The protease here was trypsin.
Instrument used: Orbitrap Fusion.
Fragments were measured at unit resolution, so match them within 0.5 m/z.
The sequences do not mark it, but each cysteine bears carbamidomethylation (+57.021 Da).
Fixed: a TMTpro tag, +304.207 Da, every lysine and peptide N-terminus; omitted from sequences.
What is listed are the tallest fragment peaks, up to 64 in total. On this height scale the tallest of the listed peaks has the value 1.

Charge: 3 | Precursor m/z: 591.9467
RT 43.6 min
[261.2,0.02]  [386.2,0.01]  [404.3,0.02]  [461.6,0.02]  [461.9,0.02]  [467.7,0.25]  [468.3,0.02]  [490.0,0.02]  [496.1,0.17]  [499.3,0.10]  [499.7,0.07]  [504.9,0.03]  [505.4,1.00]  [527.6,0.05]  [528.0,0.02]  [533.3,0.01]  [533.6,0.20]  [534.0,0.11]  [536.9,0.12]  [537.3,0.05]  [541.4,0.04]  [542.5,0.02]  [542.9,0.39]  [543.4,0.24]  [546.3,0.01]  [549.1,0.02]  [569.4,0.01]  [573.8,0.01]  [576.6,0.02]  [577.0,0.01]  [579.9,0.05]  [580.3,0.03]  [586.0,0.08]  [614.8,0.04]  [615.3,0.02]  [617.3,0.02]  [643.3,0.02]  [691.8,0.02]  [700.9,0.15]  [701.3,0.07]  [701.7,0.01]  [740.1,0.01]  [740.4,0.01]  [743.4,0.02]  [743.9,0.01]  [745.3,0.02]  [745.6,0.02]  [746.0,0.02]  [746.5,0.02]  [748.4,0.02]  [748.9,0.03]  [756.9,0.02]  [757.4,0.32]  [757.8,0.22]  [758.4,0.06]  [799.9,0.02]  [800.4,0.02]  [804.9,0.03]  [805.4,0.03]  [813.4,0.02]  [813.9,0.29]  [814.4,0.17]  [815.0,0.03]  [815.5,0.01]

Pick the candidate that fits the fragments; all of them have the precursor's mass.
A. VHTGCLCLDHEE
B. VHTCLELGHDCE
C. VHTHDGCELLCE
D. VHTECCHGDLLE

D, VHTECCHGDLLE. b and y ion matches: 5 for A, 4 for B, 5 for C and 11 for D.

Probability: 99%
Peak annotations: b2 (541.4), b7++ (614.8), b9++ (700.9), b9+++ (467.7), b10++ (757.4), b10+++ (505.4), b11++ (813.9), b11+++ (542.9), p-H2O+++ (586.0)